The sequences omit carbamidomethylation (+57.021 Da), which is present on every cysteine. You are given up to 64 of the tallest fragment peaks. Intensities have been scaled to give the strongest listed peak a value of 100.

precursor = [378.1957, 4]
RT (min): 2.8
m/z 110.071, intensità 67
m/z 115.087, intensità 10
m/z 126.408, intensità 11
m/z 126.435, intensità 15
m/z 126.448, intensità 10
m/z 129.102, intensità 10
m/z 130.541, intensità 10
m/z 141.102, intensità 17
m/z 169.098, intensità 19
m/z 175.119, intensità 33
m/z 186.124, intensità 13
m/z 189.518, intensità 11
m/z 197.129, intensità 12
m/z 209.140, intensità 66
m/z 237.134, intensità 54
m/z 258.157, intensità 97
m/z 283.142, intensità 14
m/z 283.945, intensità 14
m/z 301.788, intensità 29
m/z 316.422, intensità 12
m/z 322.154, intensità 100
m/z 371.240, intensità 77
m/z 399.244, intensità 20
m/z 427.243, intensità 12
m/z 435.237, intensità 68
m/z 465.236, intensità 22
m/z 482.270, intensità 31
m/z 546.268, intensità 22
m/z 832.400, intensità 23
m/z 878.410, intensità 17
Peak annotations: 322.154: y2, 258.157: y2-CH4SO, 371.240: y3-CH4SO, 435.237: y3, 110.071: imm. H, 209.140: a2, 237.134: b2, 175.119: y1, 465.236: b10-NH3++, 546.268: y4-H2O, 169.098: internal-AP, 141.102: internal-AP-CO, 283.142: internal-PAN
Call: HVNKAPANGGELM[Oxidation]R
Estimated confidence: 90%
Modifications: oxidation on M13 | Error: +1.3 ppm | From protein: Fimbrin (SMACR_06170, A0A8S8ZRL9) | Location: 461-474 | Neutral mass: 1508.754 Da | Stretches of unproven order: H1-V2, N3-E11

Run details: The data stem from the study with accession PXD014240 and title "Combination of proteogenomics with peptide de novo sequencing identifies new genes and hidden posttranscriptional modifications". The biological material was derived from Sordaria macrospora. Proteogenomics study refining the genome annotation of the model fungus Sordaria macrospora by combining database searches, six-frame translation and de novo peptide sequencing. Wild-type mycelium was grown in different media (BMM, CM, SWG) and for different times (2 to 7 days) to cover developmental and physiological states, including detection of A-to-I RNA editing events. Sample conditions: strain: R19027 (wild type); genotype: wild type; genome: PRJNA391581; material: mycelium; time: 7 days; medium: BMM liquid medium; method: trypsin digestion, pH 8. The digesting enzyme was trypsin.